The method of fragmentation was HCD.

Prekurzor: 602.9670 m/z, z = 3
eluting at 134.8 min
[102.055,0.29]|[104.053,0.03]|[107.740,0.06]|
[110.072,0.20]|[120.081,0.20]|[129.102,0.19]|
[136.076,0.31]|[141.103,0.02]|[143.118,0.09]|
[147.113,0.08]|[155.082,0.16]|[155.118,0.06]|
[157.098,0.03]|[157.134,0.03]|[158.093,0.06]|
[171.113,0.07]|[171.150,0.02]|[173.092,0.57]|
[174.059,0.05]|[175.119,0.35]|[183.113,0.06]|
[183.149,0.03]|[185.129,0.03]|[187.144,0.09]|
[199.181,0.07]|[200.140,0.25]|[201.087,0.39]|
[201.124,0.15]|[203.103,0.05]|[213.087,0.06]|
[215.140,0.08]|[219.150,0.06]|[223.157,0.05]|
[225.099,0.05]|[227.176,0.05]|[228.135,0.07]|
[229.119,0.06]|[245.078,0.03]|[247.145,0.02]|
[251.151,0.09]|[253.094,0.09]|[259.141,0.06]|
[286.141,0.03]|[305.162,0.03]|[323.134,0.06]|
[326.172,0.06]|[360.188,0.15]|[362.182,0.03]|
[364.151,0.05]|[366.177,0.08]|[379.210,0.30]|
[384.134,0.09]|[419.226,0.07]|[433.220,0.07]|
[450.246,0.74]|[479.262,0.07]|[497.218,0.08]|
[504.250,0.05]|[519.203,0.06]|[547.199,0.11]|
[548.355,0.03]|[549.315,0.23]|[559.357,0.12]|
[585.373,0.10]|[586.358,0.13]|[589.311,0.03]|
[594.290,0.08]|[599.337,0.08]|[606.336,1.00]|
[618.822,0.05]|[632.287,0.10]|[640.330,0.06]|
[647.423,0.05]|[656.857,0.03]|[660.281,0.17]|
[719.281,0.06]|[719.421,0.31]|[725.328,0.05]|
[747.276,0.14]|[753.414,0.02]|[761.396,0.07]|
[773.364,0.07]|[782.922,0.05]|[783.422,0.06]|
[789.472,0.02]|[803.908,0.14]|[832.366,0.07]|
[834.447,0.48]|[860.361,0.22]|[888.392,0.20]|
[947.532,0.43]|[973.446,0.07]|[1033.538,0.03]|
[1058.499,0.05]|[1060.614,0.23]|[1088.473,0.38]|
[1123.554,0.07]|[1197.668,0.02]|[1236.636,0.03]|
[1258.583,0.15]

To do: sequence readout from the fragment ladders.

Given a precursor m/z of 602.9670 and a charge of 3+, the neutral mass equals 1805.879 Da.

y series, read from the C-terminus, starting from water plus a proton (19.018):
y1 175.119: +156.101 = R
y3 379.210: +204.091 = a gap (could be F + G, in either order)
y4 450.246: +71.036 = A
y5 549.315: +99.069 = V
y6 606.336: +57.021 = G
y7 719.421: +113.085 = L/I
y8 834.447: +115.026 = D
y9 947.532: +113.085 = L/I
y10 1060.614: +113.082 = L/I
y11 1197.668: +137.054 = H
From the last y ion to the intact peptide (MH+): 609.22 = a gap (residues unknown)

b ions, from the N-terminus, starting at a proton (1.007):
b2 201.087: +200.080 = a gap (could be A + E, in either order)
b3 364.151: +163.064 = Y
b? 747.276: +383.125 = a gap (residues unknown)
b? 860.361: +113.085 = L/I
b? 973.446: +113.085 = L/I
b? 1088.473: +115.027 = D
b? 1258.583: +170.110 = a gap (could be A + V, or G + L/I, in either order)

From b 364.151, y 1197.668 and the neutral mass: 246.07 = a gap (could be D + M, in either order)

Together the steps give (200.080 Da)Y(246.07 Da)HLLDLGVA(204.091 Da)R, with each open stretch written as its mass. Leu and Ile weigh the same, so both are written L.

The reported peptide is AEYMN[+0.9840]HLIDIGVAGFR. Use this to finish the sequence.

200.080: AE, 200.080 by calculation
246.07: MN[+0.9840], 246.067 by calculation
204.091: GF, 204.090 by calculation
Whole peptide: calculated 1805.877 Da, measured 1805.879.

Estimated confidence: 0.99
Matched peaks:
- immonium E, 102.055
- immonium M, 104.053
- immonium H, 110.072
- immonium F, 120.081
- int GV-CO, 129.102
- immonium Y, 136.076
- int IG-CO, 143.118
- int GV, 157.098
- y(1)-NH3, 158.093
- int IG, 171.113
- a(2), 173.092
- y(1), 175.119
- int LI-CO, 199.181
- b(2), 201.087
- int ID-CO, 201.124
- int HL-CO, 223.157
- int N[+0.9840]H-CO, 225.099
- int LI, 227.176
- int GVA, 228.135
- int ID, 229.119
- int HL, 251.151
- int N[+0.9840]H, 253.094
- int DIG, 286.141
- y(2)-NH3, 305.162
- y(3)-NH3, 362.182
- b(3), 364.151
- int N[+0.9840]HL, 366.177
- y(3), 379.210
- int MN[+0.9840]H, 384.134
- y(4)-NH3, 433.220
- y(4), 450.246
- int N[+0.9840]HLI, 479.262
- int MN[+0.9840]HL, 497.218
- int YMN[+0.9840]H, 547.199
- y(5), 549.315
- y(6)-NH3, 589.311
- y(11) 2+, 599.337
- y(6), 606.336
- y(12) 2+, 656.857
- a(6), 719.281
- y(7), 719.421
- b(6), 747.276
- y(14) 2+, 803.908
- a(7), 832.366
- y(8), 834.447
- b(7), 860.361
- y(9), 947.532
- b(8), 973.446
- y(10), 1060.614
- b(9), 1088.473
- y(11), 1197.668
- b(11), 1258.583